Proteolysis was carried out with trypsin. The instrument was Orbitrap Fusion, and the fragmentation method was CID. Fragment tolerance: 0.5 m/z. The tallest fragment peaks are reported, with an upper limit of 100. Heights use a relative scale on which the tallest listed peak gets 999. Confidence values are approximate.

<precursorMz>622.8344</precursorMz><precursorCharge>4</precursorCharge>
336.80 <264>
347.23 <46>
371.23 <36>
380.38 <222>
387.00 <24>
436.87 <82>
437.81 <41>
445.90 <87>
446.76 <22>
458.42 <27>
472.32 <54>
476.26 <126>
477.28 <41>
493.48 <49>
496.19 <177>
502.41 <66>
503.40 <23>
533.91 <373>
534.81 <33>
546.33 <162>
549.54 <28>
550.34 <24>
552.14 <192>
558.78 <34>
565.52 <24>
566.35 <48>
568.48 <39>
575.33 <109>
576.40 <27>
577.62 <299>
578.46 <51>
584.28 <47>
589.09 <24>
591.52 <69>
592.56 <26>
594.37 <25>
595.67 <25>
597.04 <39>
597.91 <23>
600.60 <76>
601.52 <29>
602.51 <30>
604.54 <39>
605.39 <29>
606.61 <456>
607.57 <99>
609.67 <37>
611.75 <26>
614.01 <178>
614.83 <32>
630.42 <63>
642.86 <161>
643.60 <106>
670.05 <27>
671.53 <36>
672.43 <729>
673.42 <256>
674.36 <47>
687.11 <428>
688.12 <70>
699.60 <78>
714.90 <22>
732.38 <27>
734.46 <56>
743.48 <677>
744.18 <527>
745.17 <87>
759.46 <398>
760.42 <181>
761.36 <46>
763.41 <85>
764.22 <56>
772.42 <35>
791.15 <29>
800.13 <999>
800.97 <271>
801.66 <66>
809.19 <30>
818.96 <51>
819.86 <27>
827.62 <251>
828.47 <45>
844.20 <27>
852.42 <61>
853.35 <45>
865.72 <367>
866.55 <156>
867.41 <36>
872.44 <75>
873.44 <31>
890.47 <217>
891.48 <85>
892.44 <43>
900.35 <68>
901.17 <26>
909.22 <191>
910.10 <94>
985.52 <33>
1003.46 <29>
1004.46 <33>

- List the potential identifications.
  YLKDHDTSGLEILIMSPVEATR [very high, 99%]

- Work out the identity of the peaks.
  347.23: y3
476.26: y4
575.33: y5
672.43: y6
336.80: y6(2+)
759.46: y7
380.38: y7(2+)
890.47: y8
445.90: y8(2+)
1003.46: y9
772.42: b6
687.11: b12(2+)
743.48: b13(2+)
496.19: b13(3+)
800.13: b14(2+)
533.91: b14(3+)
865.72: b15(2+)
577.62: b15(3+)
909.22: b16(2+)
606.61: b16(3+) or y11-18(2+)
477.28: y4 iso1
576.40: y5 iso1
673.42: y6 iso1
760.42: y7 iso1
891.48: y8 iso1

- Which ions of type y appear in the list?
  y3, y4, y5, y6, y7, y8 and y9.